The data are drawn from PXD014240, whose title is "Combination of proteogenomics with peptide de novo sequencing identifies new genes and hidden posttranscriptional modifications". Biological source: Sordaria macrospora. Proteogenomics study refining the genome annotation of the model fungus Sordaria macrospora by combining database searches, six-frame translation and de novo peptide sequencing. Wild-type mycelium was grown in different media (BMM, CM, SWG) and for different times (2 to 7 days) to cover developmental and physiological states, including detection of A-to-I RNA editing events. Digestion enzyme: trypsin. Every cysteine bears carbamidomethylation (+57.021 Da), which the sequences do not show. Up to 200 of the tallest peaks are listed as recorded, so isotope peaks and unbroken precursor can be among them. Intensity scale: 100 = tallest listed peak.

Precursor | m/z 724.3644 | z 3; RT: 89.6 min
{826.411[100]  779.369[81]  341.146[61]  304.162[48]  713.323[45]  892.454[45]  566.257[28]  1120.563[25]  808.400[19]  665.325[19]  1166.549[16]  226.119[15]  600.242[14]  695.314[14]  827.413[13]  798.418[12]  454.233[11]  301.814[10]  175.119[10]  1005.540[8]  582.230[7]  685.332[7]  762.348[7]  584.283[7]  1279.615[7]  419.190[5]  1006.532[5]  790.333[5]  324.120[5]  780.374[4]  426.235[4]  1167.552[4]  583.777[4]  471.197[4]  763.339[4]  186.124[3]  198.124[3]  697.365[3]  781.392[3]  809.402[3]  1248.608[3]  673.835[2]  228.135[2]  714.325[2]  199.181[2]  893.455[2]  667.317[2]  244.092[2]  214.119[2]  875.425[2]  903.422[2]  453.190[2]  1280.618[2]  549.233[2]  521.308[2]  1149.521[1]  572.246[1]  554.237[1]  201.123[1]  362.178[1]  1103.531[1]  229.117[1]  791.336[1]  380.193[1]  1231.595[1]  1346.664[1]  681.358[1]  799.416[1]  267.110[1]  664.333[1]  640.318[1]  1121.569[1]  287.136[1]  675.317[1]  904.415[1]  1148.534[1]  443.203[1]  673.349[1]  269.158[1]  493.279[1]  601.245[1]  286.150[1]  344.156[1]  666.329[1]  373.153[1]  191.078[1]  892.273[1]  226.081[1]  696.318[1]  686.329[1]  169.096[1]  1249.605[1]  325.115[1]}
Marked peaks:
175.119,y1 +R
304.162,y2 +E
419.190,y3 +D
566.257,y4 +F
665.325,y5 +V
779.369,y6 +N
892.454,y7 +I
1005.540,y8 +L
1120.563,y9 +D
471.197,b4
600.242,b5 +E
713.323,b6 +L
826.411,b7 +I
1166.549,b10 +PQD
583.777,b10^2
640.318,b11^2 +L
286.150,y2-18
287.136,y2-17
549.233,y4-17
762.348,y6-17
875.425,y7-17
1103.531,y9-17
1231.595,y10-17
664.333,y11-18^2
453.190,b4-18
582.230,b5-18
695.314,b6-18
808.400,b7-18
1148.534,b10-18
1149.521,b10-17
443.203,a4
572.246,a5
685.332,a6
798.418,a7
186.124,int. NV-28
198.124,int. PQ-28
201.123,int. DL-28
214.119,int. NV
226.119,int. PQ
228.135,int. IN
229.117,int. DL
244.092,int. QD
267.110,int. HE
341.146,int. PQD
380.193,int. HEL
454.233,int. IPQD
493.279,int. HELI
681.358,int. PQDLIN
601.245,b5 isotope
666.329,y5 isotope
686.329,a6 isotope
696.318,b6-18 isotope
714.325,b6 isotope
780.374,y6 isotope
799.416,a7 isotope
809.402,b7-18 isotope
827.413,b7 isotope
893.455,y7 isotope
1121.569,y9 isotope
1167.552,b10 isotope
Call: EGFHELIPQDLINVFDER
Posterior probability: 99%
Alternative assignments: none found
PTMs: none
Elemental formula: C98H147N25O31
Theoretical neutral mass: 2170.0695 Da
Precursor error: +0.9 ppm
Bond coverage: 13 of 17
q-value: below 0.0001
From protein: E3 ubiquitin-protein ligase (SMACR_06117, A0A8S8ZZX6)
Position in protein: 675-692
Protein's organism: Sordaria macrospora